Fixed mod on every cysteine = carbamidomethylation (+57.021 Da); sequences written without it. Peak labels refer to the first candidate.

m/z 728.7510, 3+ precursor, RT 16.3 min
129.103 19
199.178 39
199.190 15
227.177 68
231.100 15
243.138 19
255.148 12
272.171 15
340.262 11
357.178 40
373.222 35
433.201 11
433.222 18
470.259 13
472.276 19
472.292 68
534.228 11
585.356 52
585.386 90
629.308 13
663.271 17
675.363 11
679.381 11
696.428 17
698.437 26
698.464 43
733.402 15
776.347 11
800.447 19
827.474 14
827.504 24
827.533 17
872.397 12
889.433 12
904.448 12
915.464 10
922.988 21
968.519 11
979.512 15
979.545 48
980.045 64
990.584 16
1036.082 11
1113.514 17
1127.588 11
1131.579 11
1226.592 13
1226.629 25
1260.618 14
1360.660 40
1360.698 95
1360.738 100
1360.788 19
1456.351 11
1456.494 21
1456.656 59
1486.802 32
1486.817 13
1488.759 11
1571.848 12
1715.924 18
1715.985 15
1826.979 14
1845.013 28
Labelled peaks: 1360.698 y12; 585.386 y5; 472.292 y4; 227.177 b2; 980.045 y17²⁺ M+1; 979.545 y17²⁺; 698.464 y6; 357.178 int. LEN; 199.178 a2; 373.222 y3; 1486.802 b13; 1845.013 y16; 827.504 y7; 922.988 y16²⁺; 800.447 b14²⁺; 1715.924 y15; 663.271 int. PGSEYE; 696.428 b6; 990.584 y8; 272.171 y2; 1826.979 y16-H2O; 255.148 y2-NH3; 679.381 b12²⁺; 1036.082 y18²⁺; 340.262 b3
First choice: ILLENLKPGSEYEIIVTPR (confidence 0.99)
Molecular formula: C100H166N24O30
Explained intensity: 53%

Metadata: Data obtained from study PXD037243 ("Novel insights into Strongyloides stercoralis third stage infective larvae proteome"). Sample species: Strongyloides stercoralis. Sample details: material: infective third-stage larvae (iL3); time: 3 days agar plate culture; extract: RapiGest SF in TEAB lysate, tryptic digest. The proteins had been digested by trypsin. Acquisition was done on TripleTOF 5600.